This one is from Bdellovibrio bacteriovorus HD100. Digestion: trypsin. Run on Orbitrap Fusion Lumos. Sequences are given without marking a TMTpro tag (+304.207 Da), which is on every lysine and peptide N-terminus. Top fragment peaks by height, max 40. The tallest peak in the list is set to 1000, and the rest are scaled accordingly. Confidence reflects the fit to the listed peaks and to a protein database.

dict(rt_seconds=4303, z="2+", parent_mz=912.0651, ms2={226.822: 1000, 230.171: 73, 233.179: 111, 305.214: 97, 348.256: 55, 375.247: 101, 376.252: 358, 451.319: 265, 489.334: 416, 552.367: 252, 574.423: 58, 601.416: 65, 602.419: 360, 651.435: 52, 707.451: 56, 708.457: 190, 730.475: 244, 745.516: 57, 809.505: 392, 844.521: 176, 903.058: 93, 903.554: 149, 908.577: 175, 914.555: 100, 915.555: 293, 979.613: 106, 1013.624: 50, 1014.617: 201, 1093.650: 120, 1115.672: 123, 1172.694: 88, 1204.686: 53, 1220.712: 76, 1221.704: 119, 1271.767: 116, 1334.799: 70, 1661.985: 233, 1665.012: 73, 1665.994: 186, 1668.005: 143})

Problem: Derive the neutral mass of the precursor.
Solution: 1822.116 Da, which is the difference m/z − 1.00728 multiplied by 2.

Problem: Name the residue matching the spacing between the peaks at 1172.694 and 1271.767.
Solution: Taking the difference yields 99.073, in agreement with valine (V), residue mass 99.068.

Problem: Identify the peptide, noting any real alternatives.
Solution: ALIQNAVTGVTK - 99%

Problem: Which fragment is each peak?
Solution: 305.214 cleaved tag | 348.256 a1 | 376.252 b1 | 451.319 y1 | 489.334 b2 | 552.367 y2 | 574.423 a3 | 602.419 b3 | 651.435 y3 | 708.457 y4 | 730.475 b4 | 809.505 y5 | 844.521 b5 | 903.058 parent-H2O++ | 903.554 parent-NH3++ | 908.577 y6 | 915.555 b6 | 979.613 y7 | 1014.617 b7 | 1093.650 y8 | 1115.672 b8 | 1172.694 b9 | 1204.686 y9-NH3 | 1221.704 y9 | 1271.767 b10 | 1334.799 y10

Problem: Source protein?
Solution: Large ribosomal subunit protein uL6 (rplF, Q6MJ27), residues 71 to 82.

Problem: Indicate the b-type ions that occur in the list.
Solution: b1, b2, b3, b4, b5, b6, b7, b8, b9 and b10.